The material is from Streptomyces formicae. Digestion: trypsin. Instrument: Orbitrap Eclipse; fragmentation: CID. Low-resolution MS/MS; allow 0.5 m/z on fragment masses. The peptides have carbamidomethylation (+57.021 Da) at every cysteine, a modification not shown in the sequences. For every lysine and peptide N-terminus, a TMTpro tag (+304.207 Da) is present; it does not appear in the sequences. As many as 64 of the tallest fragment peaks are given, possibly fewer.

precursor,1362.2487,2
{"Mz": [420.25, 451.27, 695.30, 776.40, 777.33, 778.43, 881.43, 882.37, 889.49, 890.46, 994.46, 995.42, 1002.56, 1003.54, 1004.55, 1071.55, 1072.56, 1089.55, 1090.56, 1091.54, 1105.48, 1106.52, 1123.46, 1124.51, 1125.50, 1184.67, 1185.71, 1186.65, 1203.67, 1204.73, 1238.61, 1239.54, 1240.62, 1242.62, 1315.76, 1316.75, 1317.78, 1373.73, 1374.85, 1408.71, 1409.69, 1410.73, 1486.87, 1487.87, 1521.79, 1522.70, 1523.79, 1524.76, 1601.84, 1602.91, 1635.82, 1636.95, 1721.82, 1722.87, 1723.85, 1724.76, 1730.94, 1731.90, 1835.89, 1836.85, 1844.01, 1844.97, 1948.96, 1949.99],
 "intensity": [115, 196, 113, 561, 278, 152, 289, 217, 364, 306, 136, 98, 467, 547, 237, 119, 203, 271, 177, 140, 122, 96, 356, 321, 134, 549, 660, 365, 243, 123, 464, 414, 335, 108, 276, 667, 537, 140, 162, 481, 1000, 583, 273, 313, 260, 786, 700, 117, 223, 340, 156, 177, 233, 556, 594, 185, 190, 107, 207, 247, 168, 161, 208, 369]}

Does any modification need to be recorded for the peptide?
No modification to report.

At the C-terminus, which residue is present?
Lysine, symbol K.

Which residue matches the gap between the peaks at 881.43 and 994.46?
The distance between the peaks is 113.03, which fits the residue mass of leucine or isoleucine (L/I), 113.08.

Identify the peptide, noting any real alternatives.
1. DLQDIISILGIDELGEEDK (prob. 0.99)

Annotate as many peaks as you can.
b8-NH3 = 1185.71 | b4 = 776.40 | b8-H2O = 1184.67 | y10 = 1408.71 | b6 = 1002.56 | y8 = 1238.61 | y8 isotope = 1239.54 | b8-NH3 isotope = 1186.65 | b5 = 889.49 | y7 = 1123.46 | y7 isotope = 1124.51 | y5 = 881.43 | b4 isotope = 777.33 | b9 = 1315.76 | b7 = 1089.55 | y11 = 1521.79 | y13 = 1721.82 | b7-NH3 = 1072.56 | y1 = 451.27 | b7 isotope = 1090.56 | y6 = 994.46 | y7-H2O = 1105.48 | b7-H2O = 1071.55 | b1 = 420.25 | y3 = 695.30 | y6 isotope = 995.42

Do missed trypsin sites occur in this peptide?
Count: 0.

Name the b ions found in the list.
b1, b4, b5, b6, b7 and b9.

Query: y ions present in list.
y1, y3, y5, y6, y7, y8, y10, y11 and y13.